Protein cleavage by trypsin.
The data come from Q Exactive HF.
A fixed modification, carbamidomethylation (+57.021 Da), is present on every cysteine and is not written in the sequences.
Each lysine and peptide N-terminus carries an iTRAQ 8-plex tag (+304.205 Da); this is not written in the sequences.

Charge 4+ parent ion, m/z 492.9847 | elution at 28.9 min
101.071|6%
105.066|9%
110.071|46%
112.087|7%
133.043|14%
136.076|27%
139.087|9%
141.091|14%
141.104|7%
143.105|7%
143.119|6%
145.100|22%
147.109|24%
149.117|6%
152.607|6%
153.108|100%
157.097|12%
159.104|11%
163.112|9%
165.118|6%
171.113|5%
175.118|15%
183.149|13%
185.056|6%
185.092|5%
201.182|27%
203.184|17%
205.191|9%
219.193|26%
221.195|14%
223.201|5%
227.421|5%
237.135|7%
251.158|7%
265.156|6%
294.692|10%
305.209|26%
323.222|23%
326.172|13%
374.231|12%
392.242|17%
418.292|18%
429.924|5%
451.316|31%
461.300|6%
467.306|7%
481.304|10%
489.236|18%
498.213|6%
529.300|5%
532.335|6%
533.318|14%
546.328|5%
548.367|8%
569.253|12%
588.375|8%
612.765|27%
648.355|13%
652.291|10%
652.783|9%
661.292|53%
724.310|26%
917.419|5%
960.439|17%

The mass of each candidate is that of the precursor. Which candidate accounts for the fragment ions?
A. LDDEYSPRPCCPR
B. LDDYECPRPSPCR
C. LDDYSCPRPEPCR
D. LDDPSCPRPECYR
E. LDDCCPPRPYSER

The answer is D, LDDPSCPRPECYR. Count of matched b and y ions: 5 for A, 5 for B, 5 for C, 10 for D and 5 for E.

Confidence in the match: 0.99
Interpreted peaks:
112.087 R-NH3 immonium
133.043 C(cam) immonium
136.076 Y immonium
175.118 y1
418.292 b1
489.236 y7^2
498.213 y3
533.318 b2
569.253 y8^2
612.765 y9^2
648.355 b3
652.291 y10-H2O^2
652.783 y10-NH3^2
661.292 y10^2
724.310 y5
960.439 y7-NH3